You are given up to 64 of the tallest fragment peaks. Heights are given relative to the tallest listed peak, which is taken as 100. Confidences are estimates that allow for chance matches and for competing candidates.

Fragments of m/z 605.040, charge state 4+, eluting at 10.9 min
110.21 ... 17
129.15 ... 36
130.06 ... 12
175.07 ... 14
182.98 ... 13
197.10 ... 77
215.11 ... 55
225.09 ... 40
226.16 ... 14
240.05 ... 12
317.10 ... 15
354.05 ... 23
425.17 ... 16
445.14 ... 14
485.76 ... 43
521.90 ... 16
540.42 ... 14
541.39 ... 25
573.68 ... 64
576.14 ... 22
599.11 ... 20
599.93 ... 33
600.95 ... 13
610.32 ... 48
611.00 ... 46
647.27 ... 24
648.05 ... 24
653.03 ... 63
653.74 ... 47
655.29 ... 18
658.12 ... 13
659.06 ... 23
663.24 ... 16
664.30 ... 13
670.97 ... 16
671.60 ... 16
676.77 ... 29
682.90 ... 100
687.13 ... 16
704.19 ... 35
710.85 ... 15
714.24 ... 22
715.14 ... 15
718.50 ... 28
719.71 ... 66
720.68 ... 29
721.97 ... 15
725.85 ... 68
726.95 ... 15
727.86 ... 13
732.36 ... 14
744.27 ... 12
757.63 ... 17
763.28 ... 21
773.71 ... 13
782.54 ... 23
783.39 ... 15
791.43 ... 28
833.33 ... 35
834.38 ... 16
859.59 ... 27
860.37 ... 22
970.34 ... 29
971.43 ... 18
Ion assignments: 175.07 = y1 +R | 317.10 = y3 +AA | 445.14 = y4 +Q | 576.14 = y5 +M | 704.19 = y6 +Q | 833.33 = y7 +E | 970.34 = y8 +H | 599.11 = y10(2+) +VQ | 663.24 = y11(2+) +Q | 791.43 = y13(2+) +QQ | 573.68 = y14(3+) +H | 659.06 = y16(3+) +QQ | 682.90 = y17(3+) +A | 725.85 = y18(3+) +E | 611.00 = b10(2+) | 225.09 = b2-H2O | 354.05 = b3-H2O | 425.17 = b4-H2O | 215.11 = a2 | 834.38 = y7 isotope | 971.43 = y8 isotope
Top candidate: ELEAQQHQQQVQHEQMQAAR (near certain, 99%)
Elemental formula: C98H157N35O35S
Explained intensity: 40%
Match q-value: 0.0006
Taxon: Drosophila melanogaster
Precursor neutral mass: 2416.131 Da

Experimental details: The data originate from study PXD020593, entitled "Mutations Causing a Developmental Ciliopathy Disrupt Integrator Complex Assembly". The study covers Drosophila melanogaster and Homo sapiens. For digestion, trypsin was used. Source instrument: Orbitrap Fusion. Fragment m/z values are accurate only to about 0.5.